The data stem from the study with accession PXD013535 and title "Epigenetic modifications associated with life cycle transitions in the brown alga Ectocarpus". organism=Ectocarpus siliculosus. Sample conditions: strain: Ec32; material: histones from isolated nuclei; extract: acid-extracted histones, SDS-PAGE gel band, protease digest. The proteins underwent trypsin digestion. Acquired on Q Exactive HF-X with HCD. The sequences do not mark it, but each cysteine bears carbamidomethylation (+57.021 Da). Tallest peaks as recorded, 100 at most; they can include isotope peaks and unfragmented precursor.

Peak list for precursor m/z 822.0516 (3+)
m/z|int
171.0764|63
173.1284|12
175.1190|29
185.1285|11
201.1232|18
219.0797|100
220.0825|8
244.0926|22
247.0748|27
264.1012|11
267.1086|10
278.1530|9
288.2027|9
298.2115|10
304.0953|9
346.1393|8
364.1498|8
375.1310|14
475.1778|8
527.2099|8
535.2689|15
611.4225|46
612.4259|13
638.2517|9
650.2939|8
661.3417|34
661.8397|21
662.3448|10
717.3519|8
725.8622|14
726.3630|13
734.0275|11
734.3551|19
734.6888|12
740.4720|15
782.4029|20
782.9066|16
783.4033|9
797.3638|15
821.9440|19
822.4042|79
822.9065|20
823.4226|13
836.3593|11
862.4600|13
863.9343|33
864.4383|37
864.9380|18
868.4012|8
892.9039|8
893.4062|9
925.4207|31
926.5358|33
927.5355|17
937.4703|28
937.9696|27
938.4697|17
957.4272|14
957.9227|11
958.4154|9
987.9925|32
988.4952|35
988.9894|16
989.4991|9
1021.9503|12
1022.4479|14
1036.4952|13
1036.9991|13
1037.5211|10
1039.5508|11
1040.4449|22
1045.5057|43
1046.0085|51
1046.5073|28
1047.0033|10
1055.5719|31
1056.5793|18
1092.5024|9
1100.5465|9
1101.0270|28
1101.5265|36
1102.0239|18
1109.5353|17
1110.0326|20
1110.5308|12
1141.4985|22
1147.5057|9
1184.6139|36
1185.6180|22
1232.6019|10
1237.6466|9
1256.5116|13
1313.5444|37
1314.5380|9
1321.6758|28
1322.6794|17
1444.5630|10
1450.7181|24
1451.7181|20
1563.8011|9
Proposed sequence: DMQDTFYIEHEEGEEPLLLR - 0.99
Monoisotopic mass: 2463.1264 Da
Error: +2.7 ppm
Bonds covered: 15 of 19
Source protein: Phenylalanine--tRNA ligase alpha subunit (Esi_0177_0023, D7FN85)
Protein positions: 249-268
Ions assigned:
y1 175.12
y2 288.20
y5 611.42
y6 740.47
y8 926.54
y9 1055.57
y10 1184.61
y11 1321.68
y11(2+) 661.34
y12 1450.72
y12(2+) 725.86
y13 1563.80
y13(2+) 782.40
y14(2+) 863.93
y15(2+) 937.47
y16(2+) 987.99
y17(2+) 1045.51
y18(2+) 1109.54
b2 247.07
b3 375.13
y12-NH3(2+) 717.35
y17-H2O(2+) 1036.50
y18-NH3(2+) 1101.03
a2 219.08
QD internal 244.09
EH internal 267.11
DTF-H2O internal 346.14
DTF internal 364.15
DTFY internal 527.21
a2 13C 220.08
y5 13C 612.43
y11(2+) 13C 661.84
y11(2+) 13C2 662.34
y12(2+) 13C 726.36
y13(2+) 13C 782.91
y13(2+) 13C2 783.40
y14(2+) 13C 864.44
y14(2+) 13C2 864.94
y8 13C 927.54
y15(2+) 13C 937.97
y15(2+) 13C2 938.47
y16(2+) 13C 988.50
y16(2+) 13C2 988.99
y16(2+) 13C3 989.50
y17-H2O(2+) 13C 1037.00
y17(2+) 13C 1046.01
y17(2+) 13C2 1046.51
y17(2+) 13C3 1047.00
y9 13C 1056.58
y18-NH3(2+) 13C 1101.53
y18-NH3(2+) 13C2 1102.02
y18(2+) 13C 1110.03
y18(2+) 13C2 1110.53
y10 13C 1185.62
y11 13C 1322.68
y12 13C 1451.72